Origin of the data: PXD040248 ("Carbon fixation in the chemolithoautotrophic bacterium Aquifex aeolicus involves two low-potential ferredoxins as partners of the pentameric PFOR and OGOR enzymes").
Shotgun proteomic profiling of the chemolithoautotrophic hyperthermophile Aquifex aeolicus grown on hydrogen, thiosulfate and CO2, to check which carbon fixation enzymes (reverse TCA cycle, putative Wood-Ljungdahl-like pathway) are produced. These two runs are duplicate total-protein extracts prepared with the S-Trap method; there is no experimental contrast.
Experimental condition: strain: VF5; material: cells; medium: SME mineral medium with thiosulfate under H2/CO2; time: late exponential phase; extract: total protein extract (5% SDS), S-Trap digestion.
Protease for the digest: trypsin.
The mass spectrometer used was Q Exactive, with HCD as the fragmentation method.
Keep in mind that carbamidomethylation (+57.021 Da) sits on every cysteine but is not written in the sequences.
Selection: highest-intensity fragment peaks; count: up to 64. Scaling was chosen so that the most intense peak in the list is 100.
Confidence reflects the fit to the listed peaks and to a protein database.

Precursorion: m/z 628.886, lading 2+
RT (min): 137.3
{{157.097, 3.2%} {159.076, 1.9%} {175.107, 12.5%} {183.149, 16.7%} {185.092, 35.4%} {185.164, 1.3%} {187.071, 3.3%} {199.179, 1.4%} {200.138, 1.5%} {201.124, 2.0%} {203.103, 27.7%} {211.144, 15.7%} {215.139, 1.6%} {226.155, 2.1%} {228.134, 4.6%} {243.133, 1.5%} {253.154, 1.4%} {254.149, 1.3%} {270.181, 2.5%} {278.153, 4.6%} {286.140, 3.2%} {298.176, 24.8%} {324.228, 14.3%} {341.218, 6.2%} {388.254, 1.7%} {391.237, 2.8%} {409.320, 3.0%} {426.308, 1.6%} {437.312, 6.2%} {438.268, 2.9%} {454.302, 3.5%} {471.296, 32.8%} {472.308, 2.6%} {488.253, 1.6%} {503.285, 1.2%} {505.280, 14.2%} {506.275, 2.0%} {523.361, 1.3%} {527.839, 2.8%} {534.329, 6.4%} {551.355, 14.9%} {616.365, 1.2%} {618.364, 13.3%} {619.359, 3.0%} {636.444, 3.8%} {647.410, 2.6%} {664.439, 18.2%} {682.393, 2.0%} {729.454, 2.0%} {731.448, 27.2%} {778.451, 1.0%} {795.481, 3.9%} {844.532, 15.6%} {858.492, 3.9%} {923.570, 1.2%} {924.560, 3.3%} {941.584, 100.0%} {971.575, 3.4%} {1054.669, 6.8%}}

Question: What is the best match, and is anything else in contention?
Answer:
1. TTIPLLINIMK: 0.99

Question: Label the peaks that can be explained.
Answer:
941.584,y8+
185.092,b2-H2O+
471.296,y8++
203.103,b2+
731.448,y6+
298.176,b3-H2O+
664.439,internal PLLINI
183.149,internal IP-CO
211.144,internal IP
844.532,y7+
551.355,internal PLLIN
324.228,internal IPL
505.280,y4+
618.364,y5+
175.107,a2+
1054.669,y9+
341.218,internal LIN
437.312,internal IPLL
228.134,internal IN
278.153,y2+
454.302,internal LLIN
924.560,y8-NH3+
527.839,y9++
391.237,y3+
215.139,internal TI
488.253,y4-NH3+
200.138,internal IN-CO